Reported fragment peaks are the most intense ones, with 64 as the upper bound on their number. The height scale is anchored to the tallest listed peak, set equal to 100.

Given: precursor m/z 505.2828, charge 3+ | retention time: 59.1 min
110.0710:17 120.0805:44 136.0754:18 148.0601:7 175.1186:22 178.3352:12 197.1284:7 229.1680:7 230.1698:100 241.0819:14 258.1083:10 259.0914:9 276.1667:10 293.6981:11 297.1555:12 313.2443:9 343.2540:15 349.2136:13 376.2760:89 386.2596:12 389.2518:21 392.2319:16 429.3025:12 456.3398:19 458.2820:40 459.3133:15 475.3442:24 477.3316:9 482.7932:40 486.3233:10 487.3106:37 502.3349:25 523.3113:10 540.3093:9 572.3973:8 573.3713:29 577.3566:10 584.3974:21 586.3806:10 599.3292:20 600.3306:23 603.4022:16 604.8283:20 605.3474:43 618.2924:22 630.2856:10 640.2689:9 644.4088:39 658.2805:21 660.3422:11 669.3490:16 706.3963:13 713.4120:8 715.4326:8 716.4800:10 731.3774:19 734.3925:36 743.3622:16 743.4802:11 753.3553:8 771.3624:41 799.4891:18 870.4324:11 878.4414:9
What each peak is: [(376.2760, "y1"), (523.3113, "y2"), (392.2319, "y4^2+"), (660.3422, "b4"), (731.3774, "b5"), (878.4414, "b6"), (459.3133, "y2-64"), (572.3973, "y3-64"), (120.0805, "imm F"), (230.1698, "tag ion")]
Candidates:
  (+229.16)-DVDTAFLM(+15.99)K(+229.16) (prob. 95%)
Modifications: a TMT 6/10/11-plex tag on the N-terminus, oxidation on M8 and a TMT 6/10/11-plex tag on K9; Explained intensity: 26%; Bonds covered: 5 of 8; Source protein: Keratin, type II cuticular Hb2 (KRT82, Q9NSB4); Protein's organism: Homo sapiens; Neutral mass: 1512.827 Da

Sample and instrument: The specimen is from Homo sapiens. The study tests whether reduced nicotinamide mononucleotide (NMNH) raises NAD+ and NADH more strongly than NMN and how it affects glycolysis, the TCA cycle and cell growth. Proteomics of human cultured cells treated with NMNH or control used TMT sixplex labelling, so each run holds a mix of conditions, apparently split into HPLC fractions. Conditions of this sample: material: cultured cells. Protease: trypsin. Spectra were recorded on Orbitrap Fusion Lumos using HCD fragmentation.